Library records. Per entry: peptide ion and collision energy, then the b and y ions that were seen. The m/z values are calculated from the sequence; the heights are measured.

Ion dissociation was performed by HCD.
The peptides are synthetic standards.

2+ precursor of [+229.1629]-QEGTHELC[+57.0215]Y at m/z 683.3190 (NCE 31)
342.112 16 y_2
358.229 2 b_1
391.703 33 b_5++
455.196 3 y_3
456.225 100 b_6++
487.271 4 b_2
512.767 35 b_7++
544.293 3 b_3
592.782 15 b_8++
645.341 21 b_4
782.399 15 b_5
911.442 21 b_6
1024.526 9 b_7

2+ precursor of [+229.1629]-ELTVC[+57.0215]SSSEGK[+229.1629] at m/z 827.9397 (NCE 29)
359.213 100 b_1
376.276 17 y_1
433.297 76 y_2
472.297 58 b_2
562.340 12 y_3
573.345 77 b_3
649.372 26 y_4
672.413 62 b_4
736.404 25 y_5
823.436 41 y_6
832.444 39 b_5
919.476 18 b_6
983.467 74 y_7
1082.535 41 y_8
1183.583 39 y_9
1222.582 29 b_9
1296.667 23 y_10

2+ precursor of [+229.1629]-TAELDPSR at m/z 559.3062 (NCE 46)
175.119 74 y_1
262.151 7 y_2
331.218 18 b_1
359.204 100 y_3
402.255 14 b_2
531.298 33 b_3
587.315 2 y_5
644.382 8 b_4
759.409 21 b_5

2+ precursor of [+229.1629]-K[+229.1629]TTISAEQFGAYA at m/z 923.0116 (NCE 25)
253.118 9 y_2
324.155 1 y_3
528.245 5 y_5
530.842 2 b_6++
587.428 2 b_1
595.363 9 b_7++
656.304 2 y_6
659.393 37 b_8++
688.476 1 b_2
732.927 31 b_9++
761.438 51 b_10++
789.523 1 b_3
796.956 100 b_11++
878.488 35 b_12++
902.608 5 b_4
989.640 2 b_5
1060.677 2 b_6
1189.719 4 b_7
1317.778 5 b_8
1464.846 1 b_9

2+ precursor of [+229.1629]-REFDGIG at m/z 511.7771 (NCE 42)
189.123 5 y_2
386.271 3 b_1
389.208 100 b_4++
417.719 38 b_5++
474.261 2 b_6++
515.314 2 b_2
662.382 4 b_3
777.409 9 b_4
834.431 12 b_5

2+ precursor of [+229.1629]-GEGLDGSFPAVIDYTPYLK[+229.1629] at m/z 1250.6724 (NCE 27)
287.192 2 b_1
376.276 42 y_1
416.234 14 b_2
473.256 3 b_3
489.360 14 y_2
586.340 10 b_4
652.423 2 y_3
701.367 100 b_5
749.476 79 y_4
758.388 5 b_6
845.420 17 b_7
850.524 16 y_5
992.489 43 b_8
1013.587 35 y_6
1089.541 2 b_9
1128.614 14 y_7
1160.578 7 b_10
1259.647 14 b_11
1340.766 4 y_9
1372.731 8 b_12
1411.803 2 y_10
1487.758 14 b_13
1508.856 15 y_11
1650.821 2 b_14
1655.925 2 y_12
1751.869 5 b_15
1799.978 7 y_14

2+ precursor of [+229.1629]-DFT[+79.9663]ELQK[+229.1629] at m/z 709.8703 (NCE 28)
345.197 66 b_1
376.276 68 y_1
492.266 31 b_2
504.334 53 y_2
617.418 57 y_3
673.280 9 b_3
746.461 100 y_4
802.322 12 b_4
915.406 14 b_5
1043.465 13 b_6
1074.543 9 y_6

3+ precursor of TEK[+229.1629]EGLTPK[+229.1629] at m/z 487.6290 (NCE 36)
231.098 6 b_2
237.168 26 y_2++
287.692 3 y_3++
294.681 4 b_3++
376.276 41 y_1
473.328 100 y_2
574.376 17 y_3
588.355 11 b_3
615.895 8 y_7++
687.460 3 y_4
717.398 7 b_4
744.482 4 y_5
774.419 12 b_5
887.504 5 b_6
988.551 1 b_7

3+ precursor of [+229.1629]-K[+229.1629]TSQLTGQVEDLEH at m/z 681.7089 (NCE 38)
156.077 100 y_1
285.119 10 y_2
294.218 2 b_1++
344.742 2 b_2++
388.258 7 b_3++
398.203 2 y_3
452.287 28 b_4++
508.829 23 b_5++
513.230 2 y_4
559.353 21 b_6++
587.863 23 b_7++
642.273 1 y_5
651.893 59 b_8++
688.476 1 b_2
701.427 14 b_9++
765.948 8 b_10++
775.508 2 b_3
823.462 29 b_11++
880.004 2 b_12++
903.566 8 b_4
944.525 2 b_13++
1016.650 5 b_5
1117.698 3 b_6
1174.720 3 b_7
1302.778 3 b_8